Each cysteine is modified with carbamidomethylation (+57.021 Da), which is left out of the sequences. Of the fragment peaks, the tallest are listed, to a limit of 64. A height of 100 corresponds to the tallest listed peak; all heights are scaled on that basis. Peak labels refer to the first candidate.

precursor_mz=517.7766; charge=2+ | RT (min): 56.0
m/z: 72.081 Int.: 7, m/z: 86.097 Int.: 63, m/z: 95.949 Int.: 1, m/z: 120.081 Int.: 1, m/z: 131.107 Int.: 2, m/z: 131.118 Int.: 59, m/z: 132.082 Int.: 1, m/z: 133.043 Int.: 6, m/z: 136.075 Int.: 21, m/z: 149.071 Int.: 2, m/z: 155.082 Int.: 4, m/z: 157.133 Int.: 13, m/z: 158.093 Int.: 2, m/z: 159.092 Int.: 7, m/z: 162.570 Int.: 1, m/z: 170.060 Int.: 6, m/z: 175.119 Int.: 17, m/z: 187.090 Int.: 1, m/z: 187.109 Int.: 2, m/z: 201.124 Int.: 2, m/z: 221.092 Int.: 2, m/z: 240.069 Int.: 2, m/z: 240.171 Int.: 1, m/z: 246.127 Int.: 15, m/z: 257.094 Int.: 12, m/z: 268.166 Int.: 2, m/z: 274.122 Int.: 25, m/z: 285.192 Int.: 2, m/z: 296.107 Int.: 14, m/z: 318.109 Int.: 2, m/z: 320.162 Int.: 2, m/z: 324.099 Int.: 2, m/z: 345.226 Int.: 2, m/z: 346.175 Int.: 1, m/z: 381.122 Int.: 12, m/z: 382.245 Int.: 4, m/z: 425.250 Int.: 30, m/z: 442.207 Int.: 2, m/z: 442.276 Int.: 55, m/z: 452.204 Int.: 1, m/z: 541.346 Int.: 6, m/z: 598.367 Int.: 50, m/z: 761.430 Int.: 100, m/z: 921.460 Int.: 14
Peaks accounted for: 761.43 -> y7 | 86.10 -> imm L/I | 442.28 -> y4 | 598.37 -> y6 | 425.25 -> y4-NH3 | 274.12 -> b2 | 136.08 -> imm Y | 175.12 -> y1 | 246.13 -> a2 | 296.11 -> internal-CY-CO | 921.46 -> y8 | 381.12 -> internal-CYG | 72.08 -> imm V | 541.35 -> y5 | 133.04 -> imm C(cam) | 155.08 -> internal-PG | 268.17 -> internal-PGL | 324.10 -> internal-CY | 221.09 -> internal-YG | 158.09 -> y1-NH3 | 345.23 -> y3 | 320.16 -> internal-YGV
Match: LCYGVPGLR
Probability correct: 0.99
Precursor mass error: +0.7 ppm
Explained intensity: 78%
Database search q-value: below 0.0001
Protein: DUF4773 domain-containing protein (DPMN_181113, A0A9D4DBQ6)
Organism: Dreissena polymorpha
Neutral mass: 1033.539 Da
Order taken from the database: G7-L8

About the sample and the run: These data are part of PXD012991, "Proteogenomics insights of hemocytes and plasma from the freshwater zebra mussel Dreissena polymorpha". The specimen is from Dreissena polymorpha. The proteins underwent trypsin digestion. The experiment used Q Exactive as its mass spectrometer.